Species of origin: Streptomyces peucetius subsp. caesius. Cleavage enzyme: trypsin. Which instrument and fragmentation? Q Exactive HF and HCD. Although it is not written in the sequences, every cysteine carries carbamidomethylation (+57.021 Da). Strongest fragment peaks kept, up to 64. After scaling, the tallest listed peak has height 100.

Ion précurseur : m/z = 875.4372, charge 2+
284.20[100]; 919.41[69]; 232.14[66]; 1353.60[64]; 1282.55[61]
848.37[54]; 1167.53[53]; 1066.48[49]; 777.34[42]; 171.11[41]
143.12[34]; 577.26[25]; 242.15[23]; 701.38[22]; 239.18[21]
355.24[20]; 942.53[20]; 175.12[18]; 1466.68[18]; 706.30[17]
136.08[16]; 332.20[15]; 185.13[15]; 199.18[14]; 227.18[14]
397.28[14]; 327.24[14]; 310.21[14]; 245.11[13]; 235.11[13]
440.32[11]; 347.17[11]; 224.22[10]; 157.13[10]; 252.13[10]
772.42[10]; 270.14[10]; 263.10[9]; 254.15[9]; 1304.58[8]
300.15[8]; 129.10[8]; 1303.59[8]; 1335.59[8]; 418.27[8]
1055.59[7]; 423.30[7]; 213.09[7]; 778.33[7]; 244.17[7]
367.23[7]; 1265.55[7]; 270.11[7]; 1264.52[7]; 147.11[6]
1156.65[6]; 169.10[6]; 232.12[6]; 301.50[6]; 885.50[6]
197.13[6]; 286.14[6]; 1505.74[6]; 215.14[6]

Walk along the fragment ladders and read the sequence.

For precursor m/z 875.4372 and charge 2+: neutral mass 1748.860 Da.

For the y series, read from the C-terminus and start from water plus a proton (19.018):
y1 175.12: +156.10 = R
y2 232.14: +57.02 = G
y3 347.17: +115.03 = D
y5 577.26: +230.09 = a gap, perhaps E + T, or M + V
y6 706.30: +129.04 = E
y7 777.34: +71.04 = A
y8 848.37: +71.03 = A
y9 919.41: +71.04 = A
y10 1066.48: +147.07 = F
y11 1167.53: +101.05 = T
y12 1282.55: +115.02 = D
y13 1353.60: +71.05 = A
y14 1466.68: +113.08 = L/I
From the end of the y ladder to the whole peptide (MH+): 283.19 = an unread stretch

b series read N-terminus first; origin at a proton (1.007):
b2 171.11: +170.10 = a gap, perhaps A + V, or G + L/I
b3 284.20: +113.09 = L/I
b4 397.28: +113.08 = L/I

Partial sequence: [170.10 Da]LLADTFAAAE[230.09 Da]DGR. L stands for leucine or isoleucine, which have the same mass.

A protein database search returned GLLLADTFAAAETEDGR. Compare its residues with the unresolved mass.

170.10 Da is GL, whose residues add up to 170.106.
230.09 Da is TE, whose residues add up to 230.090.
Its calculated mass is 1748.858 Da, and the precursor gives 1748.860.

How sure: high, 99%
Peak annotations: 143.12 -> a2+; 157.13 -> int. LA-CO; 171.11 -> b2+; 175.12 -> y1+; 185.13 -> int. LA; 199.18 -> int. LL-CO; 227.18 -> int. LL; 232.14 -> y2+; 284.20 -> b3+; 300.15 -> int. LAD; 347.17 -> y3+; 397.28 -> b4+; 577.26 -> y5+; 706.30 -> y6+; 777.34 -> y7+; 848.37 -> y8+; 919.41 -> y9+; 1066.48 -> y10+; 1167.53 -> y11+; 1282.55 -> y12+; 1335.59 -> y13-H2O+; 1353.60 -> y13+; 1466.68 -> y14+
Another precursor seems to contribute: DFYPATLGLAPADTGLK (2+, m/z 875.46): 147.11 -> y1+; 263.10 -> b2+; 418.27 -> y4+; 701.38 -> y7+; 772.42 -> y8+; 942.53 -> y10+; 1156.65 -> y12+